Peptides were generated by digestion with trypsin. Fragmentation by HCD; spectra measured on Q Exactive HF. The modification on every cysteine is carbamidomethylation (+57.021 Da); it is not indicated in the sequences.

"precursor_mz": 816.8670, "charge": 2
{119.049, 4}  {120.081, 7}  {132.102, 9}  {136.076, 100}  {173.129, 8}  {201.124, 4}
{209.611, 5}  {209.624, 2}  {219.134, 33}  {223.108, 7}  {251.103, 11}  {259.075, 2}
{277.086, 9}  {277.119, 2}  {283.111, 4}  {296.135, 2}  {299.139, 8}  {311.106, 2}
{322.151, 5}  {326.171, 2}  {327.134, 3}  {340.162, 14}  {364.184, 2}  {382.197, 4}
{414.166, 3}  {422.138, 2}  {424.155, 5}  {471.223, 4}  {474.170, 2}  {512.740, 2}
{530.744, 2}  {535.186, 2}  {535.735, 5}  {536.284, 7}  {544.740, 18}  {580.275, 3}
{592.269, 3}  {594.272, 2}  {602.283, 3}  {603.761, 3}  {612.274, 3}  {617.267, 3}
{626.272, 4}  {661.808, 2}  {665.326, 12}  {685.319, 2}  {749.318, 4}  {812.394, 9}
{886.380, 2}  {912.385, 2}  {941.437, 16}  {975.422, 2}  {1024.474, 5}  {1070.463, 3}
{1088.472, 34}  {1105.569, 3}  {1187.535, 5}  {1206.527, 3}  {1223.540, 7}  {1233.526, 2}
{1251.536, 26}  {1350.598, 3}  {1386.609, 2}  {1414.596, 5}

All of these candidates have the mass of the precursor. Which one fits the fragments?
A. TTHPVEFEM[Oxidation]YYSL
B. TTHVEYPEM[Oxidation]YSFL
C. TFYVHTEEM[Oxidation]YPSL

A: TTHPVEFEM[Oxidation]YYSL. How many b and y ions match? 14 for A, 2 for B and 3 for C.

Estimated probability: 99%
Ions assigned:
136.08	imm Y
1088.47	b(9)
219.13	y(2)
1251.54	b(10)
544.74	b(9)++
941.44	b(8)
340.16	b(3)
665.33	b(6)
251.10	internal-YS
812.39	b(7)
132.10	y(1)
277.09	internal-EM[Oxidation]
299.14	internal-YY-CO
536.28	b(5)
1223.54	a(10)
223.11	internal-YS-CO
120.08	imm F
1187.54	b(10)-CH4SO
1414.60	b(11)
535.74	b(9)-H2O++
1024.47	b(9)-CH4SO
424.16	internal-FEM[Oxidation]
322.15	b(3)-H2O
201.12	y(2)-H2O
749.32	internal-PVEFEM[Oxidation]
471.22	b(8)++
626.27	b(10)++
382.20	y(3)
283.11	internal-M[Oxidation]Y-CO
1070.46	b(9)-H2O
327.13	internal-YY
414.17	internal-YYS
617.27	b(10)-H2O++
602.28	internal-PVEFE
1350.60	b(11)-CH4SO
259.08	internal-EM[Oxidation]-H2O
326.17	internal-PVE
364.18	y(3)-H2O
1386.61	a(11)
311.11	internal-M[Oxidation]Y
1233.53	b(10)-H2O
277.12	internal-EF
474.17	internal-M[Oxidation]YY